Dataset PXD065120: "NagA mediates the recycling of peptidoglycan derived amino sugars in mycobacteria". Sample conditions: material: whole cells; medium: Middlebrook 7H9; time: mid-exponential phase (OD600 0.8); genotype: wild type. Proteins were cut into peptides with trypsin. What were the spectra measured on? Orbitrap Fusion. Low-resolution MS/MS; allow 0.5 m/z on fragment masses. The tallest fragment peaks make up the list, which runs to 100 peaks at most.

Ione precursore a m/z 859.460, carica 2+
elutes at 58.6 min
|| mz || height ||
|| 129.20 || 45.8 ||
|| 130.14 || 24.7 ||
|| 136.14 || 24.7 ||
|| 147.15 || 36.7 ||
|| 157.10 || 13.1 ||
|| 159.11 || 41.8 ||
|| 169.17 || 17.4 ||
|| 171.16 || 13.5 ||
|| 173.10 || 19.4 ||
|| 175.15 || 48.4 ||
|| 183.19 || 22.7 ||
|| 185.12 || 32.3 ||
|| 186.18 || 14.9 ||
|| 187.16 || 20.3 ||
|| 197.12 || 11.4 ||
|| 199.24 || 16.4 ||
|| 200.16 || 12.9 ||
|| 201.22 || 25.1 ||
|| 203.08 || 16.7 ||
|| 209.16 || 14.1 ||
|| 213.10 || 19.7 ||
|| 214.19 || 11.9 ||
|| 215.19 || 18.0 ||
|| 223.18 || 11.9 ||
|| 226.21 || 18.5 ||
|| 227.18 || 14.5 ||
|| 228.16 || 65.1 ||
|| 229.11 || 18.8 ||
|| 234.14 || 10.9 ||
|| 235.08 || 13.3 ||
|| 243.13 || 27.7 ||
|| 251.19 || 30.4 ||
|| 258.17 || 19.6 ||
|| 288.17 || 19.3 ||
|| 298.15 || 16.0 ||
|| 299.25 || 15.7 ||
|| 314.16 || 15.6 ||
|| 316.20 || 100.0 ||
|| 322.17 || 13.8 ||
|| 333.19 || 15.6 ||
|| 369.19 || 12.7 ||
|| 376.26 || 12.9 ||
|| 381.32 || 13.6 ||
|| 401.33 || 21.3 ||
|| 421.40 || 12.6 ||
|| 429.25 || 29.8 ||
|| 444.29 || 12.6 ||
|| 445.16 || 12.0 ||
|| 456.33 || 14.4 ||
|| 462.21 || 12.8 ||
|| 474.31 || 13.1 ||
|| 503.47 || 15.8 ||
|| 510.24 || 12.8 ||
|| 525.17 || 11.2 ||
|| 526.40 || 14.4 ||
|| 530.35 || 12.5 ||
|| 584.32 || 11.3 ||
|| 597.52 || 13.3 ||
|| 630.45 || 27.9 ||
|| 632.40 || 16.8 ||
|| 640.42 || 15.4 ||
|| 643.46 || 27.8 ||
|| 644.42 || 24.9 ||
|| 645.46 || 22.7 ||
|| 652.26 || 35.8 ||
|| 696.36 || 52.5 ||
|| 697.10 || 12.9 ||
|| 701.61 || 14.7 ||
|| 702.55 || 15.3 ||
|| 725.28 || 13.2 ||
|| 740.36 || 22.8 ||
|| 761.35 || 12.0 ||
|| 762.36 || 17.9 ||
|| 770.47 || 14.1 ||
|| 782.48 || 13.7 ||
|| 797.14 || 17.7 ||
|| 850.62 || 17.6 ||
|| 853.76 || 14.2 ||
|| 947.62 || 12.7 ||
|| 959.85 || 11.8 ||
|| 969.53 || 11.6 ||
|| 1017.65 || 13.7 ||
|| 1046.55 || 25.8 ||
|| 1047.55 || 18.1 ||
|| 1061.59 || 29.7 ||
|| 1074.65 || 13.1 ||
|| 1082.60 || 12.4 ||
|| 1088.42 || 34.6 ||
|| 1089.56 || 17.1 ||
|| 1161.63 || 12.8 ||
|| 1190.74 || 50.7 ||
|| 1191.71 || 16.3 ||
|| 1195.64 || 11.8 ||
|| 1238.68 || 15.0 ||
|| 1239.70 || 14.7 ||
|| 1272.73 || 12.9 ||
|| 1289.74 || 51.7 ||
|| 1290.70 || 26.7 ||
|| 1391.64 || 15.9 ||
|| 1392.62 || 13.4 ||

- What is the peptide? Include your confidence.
  SDIIVENFRPGTLEK - very strong

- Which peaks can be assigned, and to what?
  129.20 y1-H2O, 147.15 y1, 175.15 a2, 185.12 b2-H2O, 203.08 b2, 258.17 y2-H2O, 288.17 a3, 298.15 b3-H2O, 316.20 b3, 401.33 a4, 429.25 b4, 474.31 y8 2+, 510.24 b5-H2O, 530.35 y5-NH3, 644.42 y6, 782.48 y7-H2O, 850.62 prec-H2O 2+, 947.62 y8, 1061.59 y9, 1074.65 b9, 1190.74 y10, 1191.71 y10 isotope, 1272.73 y11-NH3, 1289.74 y11, 1290.70 y11 isotope

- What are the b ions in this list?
  b2, b3, b4 and b9.

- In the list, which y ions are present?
  y1, y6, y8, y9, y10 and y11.

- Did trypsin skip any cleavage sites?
  No, none.

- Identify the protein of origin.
  CAIB/BAIF family protein (MSMEG_2073, A0QU46), residues 91 to 105.